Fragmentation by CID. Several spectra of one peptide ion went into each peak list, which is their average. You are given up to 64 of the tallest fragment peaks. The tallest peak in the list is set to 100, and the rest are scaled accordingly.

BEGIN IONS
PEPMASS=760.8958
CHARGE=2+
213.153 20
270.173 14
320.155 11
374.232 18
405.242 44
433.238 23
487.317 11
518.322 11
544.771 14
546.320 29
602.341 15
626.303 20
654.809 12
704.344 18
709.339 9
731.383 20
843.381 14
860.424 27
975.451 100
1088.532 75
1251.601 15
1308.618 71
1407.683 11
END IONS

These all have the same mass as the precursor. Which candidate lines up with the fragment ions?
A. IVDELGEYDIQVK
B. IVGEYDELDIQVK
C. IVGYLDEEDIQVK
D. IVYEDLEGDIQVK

C (IVGYLDEEDIQVK). Looking at matched b and y ions, we get 8 for A, 11 for B, 18 for C and 8 for D.

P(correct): 0.99
Interpreted peaks: 213.153 b2, 270.173 b3, 320.155 int. VGY, 374.232 y3, 405.242 a4, 433.238 b4, 487.317 y4, 518.322 a5, 544.771 y9++, 546.320 b5, 602.341 y5, 626.303 y10++, 654.809 y11++, 704.344 y12++, 731.383 y6, 860.424 y7, 975.451 y8, 1088.532 y9, 1251.601 y10, 1308.618 y11, 1407.683 y12